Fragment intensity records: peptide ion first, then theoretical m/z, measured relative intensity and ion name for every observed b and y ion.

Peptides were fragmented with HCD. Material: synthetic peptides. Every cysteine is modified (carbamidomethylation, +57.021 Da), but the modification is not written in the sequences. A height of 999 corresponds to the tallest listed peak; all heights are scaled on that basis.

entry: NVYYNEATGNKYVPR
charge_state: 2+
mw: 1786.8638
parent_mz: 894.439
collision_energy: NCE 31
mzs: [214.12,377.18,272.17,1005.55,1248.63,787.88,934.51,1411.70,833.46,1134.59,706.35,371.24,1574.76,534.30,175.12,624.82,662.40,540.25,783.33,776.44,503.28,567.80,1417.64,654.29,837.42,1516.71]
intensities: [999,865,768,634,621,609,548,463,378,329,292,280,219,195,183,158,122,85,73,61,49,49,49,37,37,37]
ion: ["b2","b3","y2","y9","y11","y13++","y8","y12","y7","y10","y12++","y3","y13","y4","y1","y11++","y5","b4","b6","y6","y9++","y10++","b12","b5","y14++","b13"]

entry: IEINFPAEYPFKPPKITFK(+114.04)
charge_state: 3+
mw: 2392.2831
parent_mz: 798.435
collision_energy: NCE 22
mzs: [888.99,1076.09,1019.54,243.13,962.52,617.33,1140.61,356.22,944.56,470.26,740.42,261.16,658.89,840.46,1316.77,408.22,509.27,1067.07,472.78,804.94]
intensities: [999,599,480,460,300,120,100,90,80,60,50,40,30,30,30,20,20,20,10,10]
ion: ["y14++","y17++","y16++","b2","y15++","b5","y18++","b3","y7","b4","y11++","y1","y10++","y13++","y10","y2","y3","b18++","y7++","y12++"]

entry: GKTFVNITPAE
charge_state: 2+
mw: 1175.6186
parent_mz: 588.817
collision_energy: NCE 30
mzs: [316.15,861.48,148.06,417.20,219.10,760.44,533.31,186.12,515.29,1029.57,647.35,431.25,434.24,287.17,644.33,380.72]
intensities: [999,220,210,200,100,100,70,50,50,50,40,30,30,20,20,10]
ion: ["y3","b8","y1","y4","y2","b7","b5","b2","b10++","b10","b6","b8++","b4","b3","y6","b7++"]

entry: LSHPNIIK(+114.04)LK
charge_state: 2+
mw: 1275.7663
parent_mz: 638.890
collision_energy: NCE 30
mzs: [939.60,538.83,338.18,470.30,502.33,582.35,147.11,615.42,662.36,775.45,842.55,260.20,1017.58,1130.67,509.30,728.50,549.28,1076.66,201.12]
intensities: [999,420,400,130,100,100,80,80,60,60,60,50,50,40,30,30,20,20,10]
ion: ["y7","y8++","b3","y7++","y3","y9++","y1","y4","b6","b7","y6","y2","b8","b9","b8++","y5","b5","y8","b2"]

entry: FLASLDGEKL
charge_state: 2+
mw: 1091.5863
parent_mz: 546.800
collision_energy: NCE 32
mzs: [832.44,261.16,761.40,446.26,260.20,945.53,132.10,561.29,674.37,332.20,389.24]
intensities: [999,360,260,180,170,140,100,100,90,50,30]
ion: ["y8","b2","y7","y4","y2","y9","y1","y5","y6","b3","y3"]

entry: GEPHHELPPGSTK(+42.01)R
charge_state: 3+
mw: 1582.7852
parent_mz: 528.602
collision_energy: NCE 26
mzs: [392.72,687.38,800.37,449.21,400.69,784.43,344.19,590.33,699.37,187.07,497.74,533.30,582.31,284.12,344.15,558.24,650.84]
intensities: [999,390,370,230,140,100,90,80,80,40,20,20,20,10,10,10,10]
ion: ["y7++","y6","b7","b8++","b7++","y7","y6++","y5","y12++","b2","b9++","y4","y10++","b3","b6++","b5","y11++"]

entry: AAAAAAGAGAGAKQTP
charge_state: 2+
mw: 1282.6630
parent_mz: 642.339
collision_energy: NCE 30
mzs: [356.19,285.16,857.45,214.12,729.39,928.48,427.23,484.25,999.52,601.33,800.43,143.08,555.29,672.37,612.31,683.35,1070.56,740.37,571.30]
intensities: [999,949,839,769,599,470,370,370,290,270,250,220,190,190,170,140,100,60,40]
ion: ["b5","b4","y10","b3","y8","y11","b6","b7","y12","y6","y9","b2","b8","y7","b9","b10","y13","b11","y14++"]

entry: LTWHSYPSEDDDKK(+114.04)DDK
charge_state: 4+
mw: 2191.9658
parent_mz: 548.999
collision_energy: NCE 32
mzs: [703.31,598.26,654.78,147.11,262.14,215.14,693.97,896.88,828.36,431.72,660.29,784.84,546.74,619.30,469.21,611.27,862.43,625.31,1092.48,374.20,489.23,377.17,747.40,972.46,1405.61,977.45,1308.56,788.37,189.09]
intensities: [999,470,390,350,340,260,250,240,220,180,170,170,130,130,120,110,110,100,100,90,80,70,70,70,70,60,60,50,40]
ion: ["y11++","y14+++","y10++","y1","y2","b2","y16+++","y14++","y13++","y6++","y15+++","y12++","y8++","y4","y11+++","y9++","y6","b5","y8","y5++","y7++","y3","y5","b8","y11","y7","y10","b6","y3++"]

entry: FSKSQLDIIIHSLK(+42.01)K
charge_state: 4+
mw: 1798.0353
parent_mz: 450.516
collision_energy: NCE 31
mzs: [654.39,450.23,767.48,517.33,327.70,718.93,317.22,551.33,880.56,384.24,554.84,440.78,497.33,147.11,578.29,1108.67,611.38,430.30,522.32,993.65,806.40,1221.76,235.11,403.71,919.49,289.65]
intensities: [999,819,729,659,539,440,320,320,310,260,260,250,240,160,160,160,150,130,130,120,110,90,60,60,50,40]
ion: ["y5","b4","y6","y4","y5++","y12++","y2","y14+++","y7","y6++","y9++","y7++","y8++","y1","b5","y9","y10++","y3","y13+++","y8","b7","y10","b2","b7++","b8","b5++"]

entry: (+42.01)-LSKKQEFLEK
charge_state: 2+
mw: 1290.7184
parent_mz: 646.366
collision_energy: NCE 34
mzs: [147.11,276.16,921.50,568.82,793.41,389.24,903.49,1016.58,536.31,665.35,243.13,627.38,1136.63,525.30,1145.62,499.32,756.43,573.31,452.25,1049.60,371.23]
intensities: [999,759,759,729,519,340,330,290,250,230,200,200,190,180,180,140,140,130,110,100,90]
ion: ["y1","y2","y7","y9++","y6","y3","b7","b8","y4","y5","b2","b5","y9","y8++","b9","b4","b6","b9++","b7++","y8","b3"]